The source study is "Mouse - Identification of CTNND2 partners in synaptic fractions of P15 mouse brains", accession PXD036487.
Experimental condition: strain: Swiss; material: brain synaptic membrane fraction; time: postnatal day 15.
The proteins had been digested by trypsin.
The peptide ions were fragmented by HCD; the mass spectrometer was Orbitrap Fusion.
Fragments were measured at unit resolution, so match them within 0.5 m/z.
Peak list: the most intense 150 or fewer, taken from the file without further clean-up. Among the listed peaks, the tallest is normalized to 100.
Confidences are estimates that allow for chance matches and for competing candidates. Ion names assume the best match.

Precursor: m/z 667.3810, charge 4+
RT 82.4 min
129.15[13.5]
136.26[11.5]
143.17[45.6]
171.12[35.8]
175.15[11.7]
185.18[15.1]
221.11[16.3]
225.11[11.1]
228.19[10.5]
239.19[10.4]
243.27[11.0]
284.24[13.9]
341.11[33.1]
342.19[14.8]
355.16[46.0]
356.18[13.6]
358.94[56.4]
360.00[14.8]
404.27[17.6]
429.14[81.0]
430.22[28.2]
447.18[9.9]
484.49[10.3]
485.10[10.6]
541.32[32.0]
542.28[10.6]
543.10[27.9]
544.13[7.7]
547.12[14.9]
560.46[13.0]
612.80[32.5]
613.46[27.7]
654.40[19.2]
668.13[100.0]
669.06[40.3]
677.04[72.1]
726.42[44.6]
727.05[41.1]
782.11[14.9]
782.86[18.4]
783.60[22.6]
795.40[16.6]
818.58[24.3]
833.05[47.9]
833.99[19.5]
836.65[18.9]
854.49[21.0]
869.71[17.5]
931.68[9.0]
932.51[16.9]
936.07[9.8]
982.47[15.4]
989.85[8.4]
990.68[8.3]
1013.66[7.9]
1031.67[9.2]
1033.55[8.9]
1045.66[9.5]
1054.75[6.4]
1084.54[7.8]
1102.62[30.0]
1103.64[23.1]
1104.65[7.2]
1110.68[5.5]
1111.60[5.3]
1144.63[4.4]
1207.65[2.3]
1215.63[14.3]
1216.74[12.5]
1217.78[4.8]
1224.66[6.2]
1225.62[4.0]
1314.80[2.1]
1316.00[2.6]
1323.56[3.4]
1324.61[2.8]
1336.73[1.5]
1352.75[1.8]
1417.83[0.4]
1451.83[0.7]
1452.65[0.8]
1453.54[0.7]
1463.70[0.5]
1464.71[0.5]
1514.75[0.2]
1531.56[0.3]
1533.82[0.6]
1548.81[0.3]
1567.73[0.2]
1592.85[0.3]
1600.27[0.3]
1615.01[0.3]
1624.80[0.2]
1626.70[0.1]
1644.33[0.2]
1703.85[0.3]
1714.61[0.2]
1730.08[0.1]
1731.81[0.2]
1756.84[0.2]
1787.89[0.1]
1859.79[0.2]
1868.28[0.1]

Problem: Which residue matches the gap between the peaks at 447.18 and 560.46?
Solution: Between the peaks lies a gap of 113.28, matching leucine or isoleucine (L/I), for which the residue mass is 113.08.

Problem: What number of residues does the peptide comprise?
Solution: A total of 23 residues.

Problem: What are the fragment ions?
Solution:
  677.04 y11^2
  833.05 y21^3
  143.17 a2
  726.42 y12^2
  171.12 b2
  612.80 y10^2
  541.32 y4
  1102.62 b10
  818.58 y14^2
  1103.64 b10 M+1
  854.49 y7
  654.40 y5
  782.86 y13^2
  404.27 y3
  795.40 y20^3
  982.47 y8
  1215.63 b11
  284.24 b3
  560.46 b5
  1216.74 b11 M+1
  175.15 y1
  136.26 immonium Y
  542.28 y4 M+1
  447.18 b4
  1031.67 b9
  989.85 y17^2
  1013.66 b9-H2O
  1224.66 y10
  1225.62 y10 M+1
  1207.65 y10-NH3
  1314.80 b12
  1352.75 y11
  1451.83 y12

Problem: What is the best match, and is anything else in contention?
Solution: AVLYLKELTAIVQNQQSLIHTQR
Match probability: 0.99

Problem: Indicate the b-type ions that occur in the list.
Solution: b2, b3, b4, b5, b9, b10, b11 and b12.

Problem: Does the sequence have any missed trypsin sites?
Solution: Yes, 1; the enzyme did not cut after K6.